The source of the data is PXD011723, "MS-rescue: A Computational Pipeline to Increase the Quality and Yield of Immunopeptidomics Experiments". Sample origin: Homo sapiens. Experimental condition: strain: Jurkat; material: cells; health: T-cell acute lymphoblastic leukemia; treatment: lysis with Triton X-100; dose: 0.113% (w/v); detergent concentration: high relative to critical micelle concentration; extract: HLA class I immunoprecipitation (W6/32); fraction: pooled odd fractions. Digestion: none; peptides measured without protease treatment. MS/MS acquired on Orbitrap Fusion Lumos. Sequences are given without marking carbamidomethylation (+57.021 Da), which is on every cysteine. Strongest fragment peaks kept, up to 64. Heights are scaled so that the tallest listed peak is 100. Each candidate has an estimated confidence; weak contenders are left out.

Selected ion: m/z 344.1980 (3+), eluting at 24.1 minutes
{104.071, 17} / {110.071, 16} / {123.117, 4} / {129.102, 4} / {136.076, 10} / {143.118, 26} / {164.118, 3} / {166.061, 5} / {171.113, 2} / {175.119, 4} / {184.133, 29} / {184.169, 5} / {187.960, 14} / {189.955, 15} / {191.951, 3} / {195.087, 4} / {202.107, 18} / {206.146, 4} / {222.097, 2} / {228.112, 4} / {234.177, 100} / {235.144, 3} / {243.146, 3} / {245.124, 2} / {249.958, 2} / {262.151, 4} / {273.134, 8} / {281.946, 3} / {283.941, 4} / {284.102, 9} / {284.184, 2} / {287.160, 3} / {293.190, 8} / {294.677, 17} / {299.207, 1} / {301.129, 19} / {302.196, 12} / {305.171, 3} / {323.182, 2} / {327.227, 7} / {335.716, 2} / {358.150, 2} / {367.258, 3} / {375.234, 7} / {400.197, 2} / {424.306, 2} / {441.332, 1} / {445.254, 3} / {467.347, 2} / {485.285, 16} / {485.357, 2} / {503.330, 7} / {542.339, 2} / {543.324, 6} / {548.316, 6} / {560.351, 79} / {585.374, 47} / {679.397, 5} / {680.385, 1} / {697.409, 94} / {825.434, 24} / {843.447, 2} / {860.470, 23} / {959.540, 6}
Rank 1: AVYHGKISR
Estimated probability: 0.99
Mods: none; Formula: C46H75N15O12; Calculated mass: 1029.5720 Da; Mass error: +0.2 ppm; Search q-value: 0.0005; Protein: SH2 domain-containing protein 1A (SH2D1A, O60880); Protein positions: 5-13; Neutral mass: 1029.572 Da; Stretches of unproven order: none
Labelled peaks:
H immonium 110.071
Y immonium 136.076
a2 143.118
b2 171.113
y1 175.119
y2-NH3 245.124
y2 262.151
internal GKI 299.207
internal HGK 323.182
internal YHG 358.150
y3 375.234
internal VYH 400.197
y4 503.330
y5-H2O 542.339
y5-NH3 543.324
y5 560.351
y6-H2O 679.397
y6-NH3 680.385
y6 697.409
y7-NH3 843.447
y7 860.470
y8 959.540